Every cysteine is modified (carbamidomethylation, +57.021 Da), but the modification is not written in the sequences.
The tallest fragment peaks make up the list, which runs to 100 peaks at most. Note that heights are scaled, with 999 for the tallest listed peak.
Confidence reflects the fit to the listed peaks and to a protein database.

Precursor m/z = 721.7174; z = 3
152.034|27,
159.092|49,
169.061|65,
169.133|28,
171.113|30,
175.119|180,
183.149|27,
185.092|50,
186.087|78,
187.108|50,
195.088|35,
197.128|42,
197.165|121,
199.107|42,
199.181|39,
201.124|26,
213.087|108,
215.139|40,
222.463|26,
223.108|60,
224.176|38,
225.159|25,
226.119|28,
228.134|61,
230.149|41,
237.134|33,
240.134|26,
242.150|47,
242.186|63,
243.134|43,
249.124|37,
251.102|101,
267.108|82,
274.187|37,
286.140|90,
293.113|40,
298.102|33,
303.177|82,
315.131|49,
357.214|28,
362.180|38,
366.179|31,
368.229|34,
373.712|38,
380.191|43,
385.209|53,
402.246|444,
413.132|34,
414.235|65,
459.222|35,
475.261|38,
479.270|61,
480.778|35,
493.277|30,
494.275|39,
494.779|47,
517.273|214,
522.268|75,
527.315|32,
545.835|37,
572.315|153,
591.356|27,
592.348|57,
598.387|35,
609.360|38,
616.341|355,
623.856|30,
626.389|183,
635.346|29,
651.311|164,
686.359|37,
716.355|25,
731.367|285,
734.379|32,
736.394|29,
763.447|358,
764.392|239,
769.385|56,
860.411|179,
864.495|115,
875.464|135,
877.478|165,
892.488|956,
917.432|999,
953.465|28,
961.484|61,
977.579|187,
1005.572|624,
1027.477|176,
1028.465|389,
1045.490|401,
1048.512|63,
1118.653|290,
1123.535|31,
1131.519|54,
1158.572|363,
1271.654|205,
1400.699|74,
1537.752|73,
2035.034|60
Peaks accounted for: {"y1": 175.119, "y2": 303.177, "y3": 402.246, "y4": 517.273, "y5": 616.341, "y6": 731.367, "y7": 860.411, "y8": 917.432, "y8^2": 459.222, "y9": 1045.490, "y10": 1158.572, "y11": 1271.654, "y12": 1400.699, "y13": 1537.752, "y13^2": 769.385, "y15^2": 875.464, "y17^2": 961.484, "y18": 2035.034, "b2": 242.186, "b4": 414.235, "b5": 527.315, "b6": 626.389, "b7": 763.447, "b8": 892.488, "b9": 1005.572, "b10": 1118.653, "b11^2": 623.856, "y9-H2O": 1027.477, "y9-NH3": 1028.465, "b2-H2O": 224.176, "b2-NH3": 225.159, "b4-NH3^2": 199.107, "b6-NH3": 609.360, "b7-NH3^2": 373.712, "b9-NH3^2": 494.779, "a6": 598.387, "a8": 864.495, "a9": 977.579, "IG internal": 171.113, "QG internal": 186.087, "EL-CO internal": 215.139, "VQ internal": 228.134, "VH internal": 237.134, "LQ internal": 242.150, "EL internal": 243.134, "HE internal": 267.108, "IGD internal": 286.140, "QGE internal": 315.131, "HEL-H2O internal": 362.180, "VHE internal": 366.179, "HEL internal": 380.191, "GDIV internal": 385.209, "HELL internal": 493.277}
Ranking:
1) KIGDIVHELLQGEDVDVQR (0.99)
Chemical formula: C93H155N27O32
Calculated mass: 2162.1331 Da
Mass error: -1.3 ppm
Cleavages seen: 17 of 18
Observed mass: 2162.130 Da
Stretches of unproven order: G3-D4

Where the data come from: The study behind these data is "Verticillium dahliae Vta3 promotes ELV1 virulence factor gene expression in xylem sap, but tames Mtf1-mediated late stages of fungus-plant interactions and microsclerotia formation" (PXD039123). The sample analysed here came from Verticillium dahliae JR2. Sample details: strain: JR2; material: mycelium; medium: potato dextrose medium; time: 5 days growth; extract: GFP-Trap pull-down eluate. Cleavage enzyme: trypsin. Measurements were performed with Q Exactive HF as the instrument. Peaks come from MaxQuant's processed lists, in which most multiply charged fragments are given as 1+.